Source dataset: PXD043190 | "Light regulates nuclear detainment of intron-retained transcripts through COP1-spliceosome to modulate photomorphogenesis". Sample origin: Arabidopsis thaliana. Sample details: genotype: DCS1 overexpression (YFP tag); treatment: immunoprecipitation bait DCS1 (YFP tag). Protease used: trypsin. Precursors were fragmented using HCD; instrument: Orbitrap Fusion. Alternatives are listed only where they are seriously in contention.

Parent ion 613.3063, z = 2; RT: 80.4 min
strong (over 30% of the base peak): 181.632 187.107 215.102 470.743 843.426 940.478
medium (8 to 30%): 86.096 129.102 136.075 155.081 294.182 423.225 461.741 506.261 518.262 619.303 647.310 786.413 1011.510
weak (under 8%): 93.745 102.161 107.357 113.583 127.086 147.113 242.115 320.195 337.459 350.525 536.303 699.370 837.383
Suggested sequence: DVAPGSYLEFK
Reliability: secure, 99%
Lower-ranked matches: none found
Calculated mass: 1224.6027 Da
Explained intensity: 85%
Backbone bonds with an ion: 9 of 10
Precursor neutral mass: 1224.598 Da
Order taken from the database: D1-V2
Annotation:
m/z 147.113: y1
m/z 294.182: y2
m/z 423.225: y3
m/z 536.303: y4
m/z 699.370: y5
m/z 786.413: y6
m/z 843.426: y7
m/z 940.478: y8
m/z 470.743: y8^2+
m/z 1011.510: y9
m/z 506.261: y9^2+
m/z 215.102: b2
m/z 129.102: y1-18
m/z 461.741: y8-18^2+
m/z 187.107: a2
m/z 127.086: int(PG-28)
m/z 155.081: int(PG)
m/z 242.115: int(PGS)
m/z 518.262: int(PGSYL)
m/z 86.096: imm. L/I
m/z 136.075: imm. Y